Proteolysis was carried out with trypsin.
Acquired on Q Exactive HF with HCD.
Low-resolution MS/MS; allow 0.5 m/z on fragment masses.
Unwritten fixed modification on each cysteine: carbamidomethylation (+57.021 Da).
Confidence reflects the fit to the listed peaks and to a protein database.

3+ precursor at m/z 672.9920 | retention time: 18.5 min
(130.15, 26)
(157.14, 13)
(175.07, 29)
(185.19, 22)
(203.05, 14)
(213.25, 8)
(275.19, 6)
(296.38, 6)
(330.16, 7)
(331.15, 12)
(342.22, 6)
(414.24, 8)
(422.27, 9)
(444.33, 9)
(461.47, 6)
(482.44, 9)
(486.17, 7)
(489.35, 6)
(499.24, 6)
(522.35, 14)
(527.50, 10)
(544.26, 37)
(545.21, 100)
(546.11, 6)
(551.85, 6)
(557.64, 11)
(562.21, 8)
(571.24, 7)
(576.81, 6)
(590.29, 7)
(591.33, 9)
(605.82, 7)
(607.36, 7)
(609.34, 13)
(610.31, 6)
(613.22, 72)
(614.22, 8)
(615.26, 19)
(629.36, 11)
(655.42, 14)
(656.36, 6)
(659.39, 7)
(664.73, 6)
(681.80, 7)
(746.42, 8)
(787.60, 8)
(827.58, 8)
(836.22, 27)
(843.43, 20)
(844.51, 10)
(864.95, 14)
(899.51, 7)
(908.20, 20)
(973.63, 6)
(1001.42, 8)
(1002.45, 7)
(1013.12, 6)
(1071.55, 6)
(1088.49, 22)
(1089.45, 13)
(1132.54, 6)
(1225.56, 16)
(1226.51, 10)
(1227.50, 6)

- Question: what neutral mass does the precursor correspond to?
  Applying (m/z − 1.00728) × 3 yields 2015.954 Da.

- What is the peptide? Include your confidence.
  TTSGPPNHHSSAPSHSLFR
Chance of being right: 0.99

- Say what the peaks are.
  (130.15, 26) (?)
(157.14, 13) (y1-H2O)
(175.07, 29) (y1)
(185.19, 22) (?)
(203.05, 14) (b2)
(213.25, 8) (?)
(275.19, 6) (?)
(296.38, 6) (?)
(330.16, 7) (?)
(331.15, 12) (?)
(342.22, 6) (?)
(414.24, 8) (?)
(422.27, 9) (y7 2+)
(444.33, 9) (?)
(461.47, 6) (?)
(482.44, 9) (?)
(486.17, 7) (?)
(489.35, 6) (?)
(499.24, 6) (?)
(522.35, 14) (y4)
(527.50, 10) (?)
(544.26, 37) (?)
(545.21, 100) (y10 2+)
(546.11, 6) (?)
(551.85, 6) (?)
(557.64, 11) (y15 3+)
(562.21, 8) (?)
(571.24, 7) (?)
(576.81, 6) (?)
(590.29, 7) (?)
(591.33, 9) (?)
(605.82, 7) (?)
(607.36, 7) (?)
(609.34, 13) (?)
(610.31, 6) (?)
(613.22, 72) (y11 2+)
(614.22, 8) (?)
(615.26, 19) (b18 3+)
(629.36, 11) (?)
(655.42, 14) (?)
(656.36, 6) (?)
(659.39, 7) (y5)
(664.73, 6) (?)
(681.80, 7) (y12 2+)
(746.42, 8) (y6)
(787.60, 8) (y14 2+)
(827.58, 8) (?)
(836.22, 27) (y15 2+)
(843.43, 20) (y7)
(844.51, 10) (y7 13C)
(864.95, 14) (?)
(899.51, 7) (?)
(908.20, 20) (y17 2+)
(973.63, 6) (?)
(1001.42, 8) (y9)
(1002.45, 7) (?)
(1013.12, 6) (?)
(1071.55, 6) (?)
(1088.49, 22) (y10)
(1089.45, 13) (y10 13C)
(1132.54, 6) (?)
(1225.56, 16) (y11)
(1226.51, 10) (y11 13C)
(1227.50, 6) (?)

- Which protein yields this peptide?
  E3 ubiquitin-protein ligase TRIM31 (TRIM31, Q9BZY9), residues 345 to 363.

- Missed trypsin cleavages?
  No missed cleavages.